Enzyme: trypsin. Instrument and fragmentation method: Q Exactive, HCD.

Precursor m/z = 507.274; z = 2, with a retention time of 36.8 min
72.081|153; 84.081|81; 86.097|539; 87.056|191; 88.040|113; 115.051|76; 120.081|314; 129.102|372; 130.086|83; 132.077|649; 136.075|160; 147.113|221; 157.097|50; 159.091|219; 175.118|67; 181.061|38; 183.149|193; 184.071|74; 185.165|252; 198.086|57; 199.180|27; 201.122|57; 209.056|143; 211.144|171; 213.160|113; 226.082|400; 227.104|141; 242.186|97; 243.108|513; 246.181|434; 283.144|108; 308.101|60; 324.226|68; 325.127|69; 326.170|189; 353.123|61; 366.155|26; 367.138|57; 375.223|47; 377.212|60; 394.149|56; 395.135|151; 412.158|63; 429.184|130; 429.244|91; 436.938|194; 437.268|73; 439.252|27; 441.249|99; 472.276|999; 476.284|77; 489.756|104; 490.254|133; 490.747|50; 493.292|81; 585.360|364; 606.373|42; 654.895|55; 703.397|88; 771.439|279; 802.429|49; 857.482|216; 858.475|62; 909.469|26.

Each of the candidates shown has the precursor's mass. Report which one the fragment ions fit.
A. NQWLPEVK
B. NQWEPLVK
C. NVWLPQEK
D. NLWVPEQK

A, sequence NQWLPEVK.

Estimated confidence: 0.99
Assignments: 147.113 = y1 | 246.181 = y2 | 375.223 = y3 | 472.276 = y4 | 585.360 = y5 | 771.439 = y6 | 243.108 = b2 | 429.184 = b3 | 129.102 = y1-18 | 130.086 = y1-17 | 441.249 = y7-18^2 | 226.082 = b2-17 | 412.158 = b3-17 | 87.056 = a1 | 183.149 = int LP-28 | 211.144 = int LP | 227.104 = int PE | 326.170 = int PEV | 439.252 = int LPEV | 72.081 = imm. V | 84.081 = imm. K-17 | 86.097 = imm. L/I | 159.091 = imm. W